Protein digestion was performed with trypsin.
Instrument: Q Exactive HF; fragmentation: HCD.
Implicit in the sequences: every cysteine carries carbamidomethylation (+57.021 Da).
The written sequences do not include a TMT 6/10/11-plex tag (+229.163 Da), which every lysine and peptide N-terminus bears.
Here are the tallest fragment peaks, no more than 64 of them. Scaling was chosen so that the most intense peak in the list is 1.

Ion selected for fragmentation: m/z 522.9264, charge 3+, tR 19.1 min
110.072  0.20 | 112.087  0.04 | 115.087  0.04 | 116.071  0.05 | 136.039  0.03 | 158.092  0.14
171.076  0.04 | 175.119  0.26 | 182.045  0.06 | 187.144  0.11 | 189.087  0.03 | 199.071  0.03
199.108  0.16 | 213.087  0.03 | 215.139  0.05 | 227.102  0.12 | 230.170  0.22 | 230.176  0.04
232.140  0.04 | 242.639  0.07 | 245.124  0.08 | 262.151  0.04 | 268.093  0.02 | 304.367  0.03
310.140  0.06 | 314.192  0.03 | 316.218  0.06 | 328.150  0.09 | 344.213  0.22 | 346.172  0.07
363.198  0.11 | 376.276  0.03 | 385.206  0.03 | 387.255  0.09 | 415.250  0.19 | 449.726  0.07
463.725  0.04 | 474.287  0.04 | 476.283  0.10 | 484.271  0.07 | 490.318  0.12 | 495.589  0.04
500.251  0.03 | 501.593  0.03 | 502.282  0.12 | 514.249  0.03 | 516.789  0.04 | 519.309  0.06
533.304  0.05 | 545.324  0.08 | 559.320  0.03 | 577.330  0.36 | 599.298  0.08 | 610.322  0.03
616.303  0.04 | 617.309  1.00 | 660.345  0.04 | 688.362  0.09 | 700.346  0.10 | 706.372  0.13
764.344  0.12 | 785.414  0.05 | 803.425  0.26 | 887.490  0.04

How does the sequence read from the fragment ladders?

The neutral mass is 1565.757 Da for the 3+ precursor at m/z 522.9264.

With water plus a proton (19.018) as the starting point, the y ladder from the C-terminus reads:
y1 175.119: +156.101 = R
y2 262.151: +87.032 = S
y3 363.198: +101.047 = T
y4 476.283: +113.085 = L/I
y5 577.330: +101.047 = T
y6 706.372: +129.042 = E
y7 803.425: +97.053 = P
Delta mass, final y ion to intact peptide (MH+): 763.34 = unidentified residues

In the b series, reading runs from the N-terminus and begins at a proton (1.007):
b1 344.213: +343.206 = N with the terminal +229.16
b2 415.250: +71.037 = A
b3 502.282: +87.032 = S
b4 617.309: +115.027 = D
b5 764.344: +147.035 = M(+15.99)

The spectrum matches NASDM[Oxidation]PETITSR, whose calculated mass is 1565.756 Da. The ladders do not distinguish L from I.

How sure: high, 99%
Annotated peaks:
  112.09 Imm-R-NH3
  158.09 y(1)-NH3
  171.08 internal TS-H2O
  175.12 y(1)
  187.14 internal TI-CO
  189.09 internal TS
  199.11 internal PE-CO
  215.14 internal TI
  227.10 internal PE
  230.17 tag ion
  245.12 y(2)-NH3
  262.15 y(2)
  310.14 internal PET-H2O
  316.22 a(1)
  328.15 internal PET
  344.21 b(1)
  346.17 y(3)-NH3
  363.20 y(3)
  387.26 a(2)
  415.25 b(2)
  474.29 a(3)
  476.28 y(4)
  484.27 b(3)-H2O
  501.59 prec-CH4SO 3+
  502.28 b(3)
  559.32 y(5)-H2O
  577.33 y(5)
  599.30 b(4)-H2O
  617.31 b(4)
  688.36 y(6)-H2O
  700.35 b(5)-CH4SO
  706.37 y(6)
  764.34 b(5)
  785.41 y(7)-H2O
  803.43 y(7)